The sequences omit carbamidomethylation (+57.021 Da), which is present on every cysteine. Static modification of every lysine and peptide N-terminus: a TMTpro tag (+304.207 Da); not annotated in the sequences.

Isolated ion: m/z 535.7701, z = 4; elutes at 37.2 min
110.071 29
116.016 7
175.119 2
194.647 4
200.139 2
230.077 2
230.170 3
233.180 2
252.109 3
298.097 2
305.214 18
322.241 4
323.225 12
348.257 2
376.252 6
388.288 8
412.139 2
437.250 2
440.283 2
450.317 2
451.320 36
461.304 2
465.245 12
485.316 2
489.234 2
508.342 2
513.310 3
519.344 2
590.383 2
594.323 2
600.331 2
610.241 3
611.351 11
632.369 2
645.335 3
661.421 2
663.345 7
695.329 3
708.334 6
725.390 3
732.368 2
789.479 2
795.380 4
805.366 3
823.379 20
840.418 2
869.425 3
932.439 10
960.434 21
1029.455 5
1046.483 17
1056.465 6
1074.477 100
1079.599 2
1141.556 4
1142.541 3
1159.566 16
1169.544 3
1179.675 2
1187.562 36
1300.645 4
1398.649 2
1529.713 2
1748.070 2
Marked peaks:
imm(H): 110.071
int(DN): 230.077
int(HN): 252.109
int(CH): 298.097
cleaved tag: 305.214
int(CHN): 412.139
a1: 437.250
y1: 451.320
b1: 465.245
y2-NH3: 594.323
int(PTCHN): 610.241
y2: 611.351
b3-H2O: 645.335
b3: 663.345
b9^2+: 708.334
y3: 725.390
a4: 795.380
b4-H2O: 805.366
b4: 823.379
y4: 840.418
a5: 932.439
b5: 960.434
a6: 1046.483
b6-H2O: 1056.465
b6: 1074.477
a7: 1159.566
b7-H2O: 1169.544
b7: 1187.562
b8: 1300.645
b9-NH3: 1398.649
b10: 1529.713
Match: CPTCHNIIDNCK - 0.99
Chemical formula: C76[13C]14H148N22[15N]4O27S3 | Calculated mass: 2139.0520 Da | Intensity explained: 79% | Bonds covered: 10 of 11 | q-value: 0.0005 | Protein match: 5'-nucleotidase (Nt5c3a, A6K120) | Location: 98-109 | Species: Rattus norvegicus | Neutral mass: 2139.051 Da

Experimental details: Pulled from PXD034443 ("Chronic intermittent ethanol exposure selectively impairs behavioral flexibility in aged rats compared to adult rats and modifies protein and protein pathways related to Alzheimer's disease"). In terms of species, the sample is from Rattus norvegicus. Sample details: material: hippocampus; time: aged (70 weeks old at start); tmt mix: ethanol gavage and water gavage rats; fraction: 2. Proteins were digested with trypsin. MS/MS acquired on Q Exactive HF.